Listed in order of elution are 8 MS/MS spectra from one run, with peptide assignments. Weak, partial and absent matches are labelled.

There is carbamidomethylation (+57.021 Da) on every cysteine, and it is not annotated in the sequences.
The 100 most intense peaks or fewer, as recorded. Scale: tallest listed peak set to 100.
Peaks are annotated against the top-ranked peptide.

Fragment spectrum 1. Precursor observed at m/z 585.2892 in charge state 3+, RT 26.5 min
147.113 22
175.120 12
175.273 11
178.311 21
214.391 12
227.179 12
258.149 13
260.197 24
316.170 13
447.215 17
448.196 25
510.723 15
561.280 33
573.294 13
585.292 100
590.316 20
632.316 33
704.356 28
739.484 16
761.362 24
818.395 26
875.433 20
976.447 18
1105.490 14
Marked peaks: [(147.113, "y1"), (260.197, "y2"), (316.170, "b6-H2O^2"), (447.215, "b4-H2O"), (448.196, "b4-NH3"), (561.280, "b5-NH3"), (573.294, "y5-NH3"), (590.316, "y5"), (632.316, "b6-NH3"), (704.356, "y6"), (761.362, "b7-NH3"), (818.395, "y7"), (875.433, "y8"), (1105.490, "y10")]
Proposed peptide: QAQHLAETGNNTNDLK
Probability correct: 90%
Molecular formula: C71H116N24O28 | Theoretical neutral mass: 1752.8391 Da | Order not shown by the fragments: Q1-A6, E7-T8, T12-D14

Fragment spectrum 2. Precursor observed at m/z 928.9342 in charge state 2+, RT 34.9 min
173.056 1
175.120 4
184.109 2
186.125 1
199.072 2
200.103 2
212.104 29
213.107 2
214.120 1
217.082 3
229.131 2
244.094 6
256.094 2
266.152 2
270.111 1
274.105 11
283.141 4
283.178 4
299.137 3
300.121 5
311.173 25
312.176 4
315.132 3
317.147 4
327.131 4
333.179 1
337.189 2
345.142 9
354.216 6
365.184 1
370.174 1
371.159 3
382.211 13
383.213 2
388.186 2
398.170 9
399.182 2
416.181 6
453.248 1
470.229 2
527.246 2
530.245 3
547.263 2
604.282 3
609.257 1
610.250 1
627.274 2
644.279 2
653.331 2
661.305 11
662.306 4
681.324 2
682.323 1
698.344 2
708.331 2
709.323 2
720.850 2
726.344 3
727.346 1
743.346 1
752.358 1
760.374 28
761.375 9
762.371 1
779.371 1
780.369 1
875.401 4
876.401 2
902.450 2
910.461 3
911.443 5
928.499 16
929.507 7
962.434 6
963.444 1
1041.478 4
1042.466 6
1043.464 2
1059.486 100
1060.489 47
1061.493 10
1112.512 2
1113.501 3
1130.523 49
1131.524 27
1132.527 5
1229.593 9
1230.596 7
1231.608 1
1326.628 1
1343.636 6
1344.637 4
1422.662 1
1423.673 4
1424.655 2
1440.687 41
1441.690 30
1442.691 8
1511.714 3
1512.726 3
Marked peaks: none made
Proposed peptide: unknown
A peptide near this m/z would explain some peaks: TDGAAPNVAPSDVGGGGGSNR (2+), giving y1 175.120, b2 217.082, b3 274.105, b4 345.142, b5 416.181, y7 604.282, b7 627.274, y8 661.305, b8 726.344, y9 760.374, y10 875.401, y11 962.434, y12 1059.486, y13 1130.523, y14 1229.593, y15 1343.636, y16 1440.687, y17 1511.714

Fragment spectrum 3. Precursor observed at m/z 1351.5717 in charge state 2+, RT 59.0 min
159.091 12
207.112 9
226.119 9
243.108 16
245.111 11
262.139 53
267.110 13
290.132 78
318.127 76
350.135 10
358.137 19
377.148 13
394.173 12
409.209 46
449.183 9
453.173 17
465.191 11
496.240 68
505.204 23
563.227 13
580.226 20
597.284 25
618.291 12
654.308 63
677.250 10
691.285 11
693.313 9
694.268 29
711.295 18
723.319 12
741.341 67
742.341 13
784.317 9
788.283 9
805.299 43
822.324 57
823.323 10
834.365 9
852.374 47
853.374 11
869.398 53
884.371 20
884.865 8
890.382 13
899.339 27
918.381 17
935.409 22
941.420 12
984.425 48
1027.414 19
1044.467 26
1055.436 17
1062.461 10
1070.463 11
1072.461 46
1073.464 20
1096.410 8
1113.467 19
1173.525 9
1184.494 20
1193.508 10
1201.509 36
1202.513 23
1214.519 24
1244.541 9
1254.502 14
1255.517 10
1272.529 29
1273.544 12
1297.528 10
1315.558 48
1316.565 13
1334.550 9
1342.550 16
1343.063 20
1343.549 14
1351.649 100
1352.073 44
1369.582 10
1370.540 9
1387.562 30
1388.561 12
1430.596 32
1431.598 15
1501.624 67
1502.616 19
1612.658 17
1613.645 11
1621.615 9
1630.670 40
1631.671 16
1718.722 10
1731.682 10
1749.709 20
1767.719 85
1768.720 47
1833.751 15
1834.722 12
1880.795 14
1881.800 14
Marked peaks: none made
Proposed peptide: unassigned

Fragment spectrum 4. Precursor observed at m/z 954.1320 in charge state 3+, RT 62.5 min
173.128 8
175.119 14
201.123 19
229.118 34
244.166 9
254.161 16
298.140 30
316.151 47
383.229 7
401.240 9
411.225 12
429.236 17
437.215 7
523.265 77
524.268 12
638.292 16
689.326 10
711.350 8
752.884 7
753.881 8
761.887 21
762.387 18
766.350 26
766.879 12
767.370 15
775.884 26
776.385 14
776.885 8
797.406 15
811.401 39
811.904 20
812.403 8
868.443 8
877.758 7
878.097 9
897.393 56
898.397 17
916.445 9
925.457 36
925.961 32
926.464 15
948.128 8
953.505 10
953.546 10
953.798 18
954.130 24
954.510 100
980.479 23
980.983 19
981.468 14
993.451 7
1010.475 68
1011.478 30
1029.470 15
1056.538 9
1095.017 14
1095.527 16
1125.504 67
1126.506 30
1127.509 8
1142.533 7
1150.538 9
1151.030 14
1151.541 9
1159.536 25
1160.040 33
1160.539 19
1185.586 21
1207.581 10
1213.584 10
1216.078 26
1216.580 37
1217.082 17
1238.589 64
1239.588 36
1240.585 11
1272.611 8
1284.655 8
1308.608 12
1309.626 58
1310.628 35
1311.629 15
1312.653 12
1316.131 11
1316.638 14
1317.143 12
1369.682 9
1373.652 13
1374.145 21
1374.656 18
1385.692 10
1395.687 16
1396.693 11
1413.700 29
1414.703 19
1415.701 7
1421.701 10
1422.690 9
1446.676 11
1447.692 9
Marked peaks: [(175.119, "y1"), (201.123, "a2"), (229.118, "b2"), (298.140, "b3-H2O"), (316.151, "b3"), (401.240, "a4"), (411.225, "b4-H2O"), (429.236, "b4"), (437.215, "internal-HALD"), (523.265, "y4"), (524.268, "y4 M+1"), (638.292, "y5"), (766.350, "y6"), (766.879, "b13-H2O^2"), (767.370, "b13-NH3^2"), (775.884, "b13^2"), (776.385, "b13^2 M+1"), (776.885, "b13^2 M+2"), (811.401, "b14^2"), (811.904, "b14^2 M+1"), (812.403, "b14^2 M+2"), (877.758, "y22^3"), (878.097, "y22^3 M+1"), (897.393, "y7"), (898.397, "y7 M+1"), (916.445, "b16-H2O^2"), (925.457, "b16^2"), (925.961, "b16^2 M+1"), (926.464, "b16^2 M+2"), (948.128, "prec-NH3^3"), (953.798, "prec^3"), (954.130, "prec^3 M+1"), (980.479, "y16^2"), (980.983, "y16^2 M+1"), (993.451, "y8-NH3"), (1010.475, "y8"), (1011.478, "y8 M+1"), (1029.470, "y17-NH3^2"), (1056.538, "b9"), (1095.017, "y18^2"), (1095.527, "y18^2 M+1"), (1125.504, "y9"), (1126.506, "y9 M+1"), (1127.509, "y9 M+2"), (1150.538, "y19-H2O^2"), (1151.030, "y19-NH3^2"), (1151.541, "y19-NH3^2 M+1"), (1159.536, "y19^2"), (1160.040, "y19^2 M+1"), (1160.539, "y19^2 M+2"), (1216.078, "y20^2"), (1216.580, "y20^2 M+1"), (1217.082, "y20^2 M+2"), (1238.589, "y10"), (1239.588, "y10 M+1"), (1240.585, "y10 M+2"), (1272.611, "y21^2"), (1284.655, "a11"), (1309.626, "y11"), (1310.628, "y11 M+1"), (1311.629, "y11 M+2"), (1312.653, "b11"), (1316.131, "y22^2"), (1316.638, "y22^2 M+1"), (1317.143, "y22^2 M+2"), (1373.652, "y23^2"), (1374.145, "y23^2 M+1"), (1374.656, "y23^2 M+2"), (1395.687, "b12-H2O"), (1396.693, "b12-H2O M+1"), (1413.700, "b12"), (1414.703, "b12 M+1"), (1415.701, "b12 M+2"), (1446.676, "y12"), (1447.692, "y12 M+1")]
Proposed peptide: IDSLLENDRQQTHALDIMQDSFNR with an M+1 precursor
Probability correct: 90%
Molecular formula: C119H191N37O43S | Theoretical neutral mass: 2858.3617 Da | Order not shown by the fragments: N7-D8, S21-N23

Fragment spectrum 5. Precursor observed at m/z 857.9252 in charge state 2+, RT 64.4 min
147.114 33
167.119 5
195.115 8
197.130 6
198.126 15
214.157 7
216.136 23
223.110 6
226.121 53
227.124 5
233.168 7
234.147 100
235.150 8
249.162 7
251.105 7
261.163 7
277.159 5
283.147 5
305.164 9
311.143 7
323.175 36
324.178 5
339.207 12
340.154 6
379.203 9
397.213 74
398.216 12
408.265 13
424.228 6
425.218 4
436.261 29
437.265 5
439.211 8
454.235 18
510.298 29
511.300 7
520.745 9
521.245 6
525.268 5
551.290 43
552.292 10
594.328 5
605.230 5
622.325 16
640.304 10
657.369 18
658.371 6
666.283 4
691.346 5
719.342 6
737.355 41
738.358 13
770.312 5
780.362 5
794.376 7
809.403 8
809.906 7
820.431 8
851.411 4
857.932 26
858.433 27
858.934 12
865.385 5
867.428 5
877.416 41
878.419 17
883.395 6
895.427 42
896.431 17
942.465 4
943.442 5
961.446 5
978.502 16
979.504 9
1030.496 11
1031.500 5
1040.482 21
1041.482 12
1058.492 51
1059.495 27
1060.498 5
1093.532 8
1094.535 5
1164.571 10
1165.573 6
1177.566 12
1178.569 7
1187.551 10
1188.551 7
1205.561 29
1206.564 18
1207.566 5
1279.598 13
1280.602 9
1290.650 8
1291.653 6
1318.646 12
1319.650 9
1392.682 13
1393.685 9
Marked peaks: none made
Proposed peptide: no peptide assigned

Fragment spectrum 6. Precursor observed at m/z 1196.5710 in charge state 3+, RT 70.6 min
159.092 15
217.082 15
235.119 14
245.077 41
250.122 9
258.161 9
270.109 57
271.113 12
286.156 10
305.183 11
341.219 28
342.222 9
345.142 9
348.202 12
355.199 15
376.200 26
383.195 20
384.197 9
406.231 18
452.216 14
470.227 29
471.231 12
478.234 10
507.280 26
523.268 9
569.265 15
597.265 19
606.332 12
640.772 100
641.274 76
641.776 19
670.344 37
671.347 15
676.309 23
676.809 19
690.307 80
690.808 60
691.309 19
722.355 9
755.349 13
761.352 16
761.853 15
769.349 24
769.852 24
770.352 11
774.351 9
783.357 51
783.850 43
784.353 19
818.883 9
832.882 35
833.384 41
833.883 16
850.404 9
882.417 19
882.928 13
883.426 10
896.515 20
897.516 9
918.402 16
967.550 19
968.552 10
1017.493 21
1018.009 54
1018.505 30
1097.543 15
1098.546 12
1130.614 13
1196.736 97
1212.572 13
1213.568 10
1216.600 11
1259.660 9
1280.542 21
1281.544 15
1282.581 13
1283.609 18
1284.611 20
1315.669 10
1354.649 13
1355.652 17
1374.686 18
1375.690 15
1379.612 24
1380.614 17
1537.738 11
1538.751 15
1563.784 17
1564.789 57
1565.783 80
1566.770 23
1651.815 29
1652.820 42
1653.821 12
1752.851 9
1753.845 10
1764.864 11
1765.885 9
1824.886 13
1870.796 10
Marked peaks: none made
Proposed peptide: unidentified

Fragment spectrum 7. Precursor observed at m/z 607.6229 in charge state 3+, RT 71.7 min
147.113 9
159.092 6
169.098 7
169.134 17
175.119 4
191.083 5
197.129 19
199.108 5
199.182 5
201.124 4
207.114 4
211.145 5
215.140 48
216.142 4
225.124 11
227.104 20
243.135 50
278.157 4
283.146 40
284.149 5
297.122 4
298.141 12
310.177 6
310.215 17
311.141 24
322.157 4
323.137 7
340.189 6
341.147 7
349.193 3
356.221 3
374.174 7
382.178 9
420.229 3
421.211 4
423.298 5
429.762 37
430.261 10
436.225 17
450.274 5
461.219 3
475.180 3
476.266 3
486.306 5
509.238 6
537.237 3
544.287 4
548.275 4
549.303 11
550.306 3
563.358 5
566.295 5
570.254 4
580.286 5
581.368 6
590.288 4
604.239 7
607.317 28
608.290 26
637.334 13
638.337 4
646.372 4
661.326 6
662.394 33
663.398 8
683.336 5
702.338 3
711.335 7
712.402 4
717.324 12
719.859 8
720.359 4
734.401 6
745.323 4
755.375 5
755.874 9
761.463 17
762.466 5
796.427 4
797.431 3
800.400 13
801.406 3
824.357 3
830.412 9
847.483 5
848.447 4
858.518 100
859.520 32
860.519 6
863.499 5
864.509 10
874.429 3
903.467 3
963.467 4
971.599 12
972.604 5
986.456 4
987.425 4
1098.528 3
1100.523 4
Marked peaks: none made
Proposed peptide: unidentified
A peptide near this m/z would explain some peaks: ELLPVLISAMK (2+), giving y1 147.113, b2 243.135, y3 349.193, y4 436.225, y5 549.303, y6 662.394, y7 761.463, y8 858.518, y9 971.599

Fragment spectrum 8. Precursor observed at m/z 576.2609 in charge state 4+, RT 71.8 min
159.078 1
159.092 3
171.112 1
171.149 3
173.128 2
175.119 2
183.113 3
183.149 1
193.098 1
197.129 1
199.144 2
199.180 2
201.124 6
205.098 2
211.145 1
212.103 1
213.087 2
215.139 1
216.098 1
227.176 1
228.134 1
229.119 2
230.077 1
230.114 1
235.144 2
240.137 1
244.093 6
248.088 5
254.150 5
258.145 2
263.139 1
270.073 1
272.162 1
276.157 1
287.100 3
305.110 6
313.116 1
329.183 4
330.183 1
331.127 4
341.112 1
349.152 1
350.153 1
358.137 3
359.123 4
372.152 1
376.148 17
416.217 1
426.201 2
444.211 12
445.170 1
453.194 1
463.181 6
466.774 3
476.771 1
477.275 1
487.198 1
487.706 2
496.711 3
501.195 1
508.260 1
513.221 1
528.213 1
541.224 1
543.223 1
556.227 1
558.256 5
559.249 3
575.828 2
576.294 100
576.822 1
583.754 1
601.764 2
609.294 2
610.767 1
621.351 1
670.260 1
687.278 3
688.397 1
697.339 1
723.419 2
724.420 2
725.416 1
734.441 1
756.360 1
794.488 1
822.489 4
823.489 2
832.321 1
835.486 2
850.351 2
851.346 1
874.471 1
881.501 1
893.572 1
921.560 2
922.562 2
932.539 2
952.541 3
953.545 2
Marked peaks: none made
Proposed peptide: not identified

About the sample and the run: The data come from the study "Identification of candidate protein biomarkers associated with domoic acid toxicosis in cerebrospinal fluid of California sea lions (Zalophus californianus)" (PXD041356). Organism: Zalophus californianus. Proteomics of cerebrospinal fluid from stranded California sea lions to find candidate biomarkers of domoic acid toxicosis. Animals were grouped as acute toxicosis (n=8), chronic toxicosis (n=19) or no toxicosis (n=13), with 40 post-mortem CSF samples analysed label-free. The sample: material: cerebrospinal fluid; setting: stranded animals in rehabilitation, collected post-mortem. Peptides were produced with trypsin as the protease. Run on Orbitrap Fusion Lumos.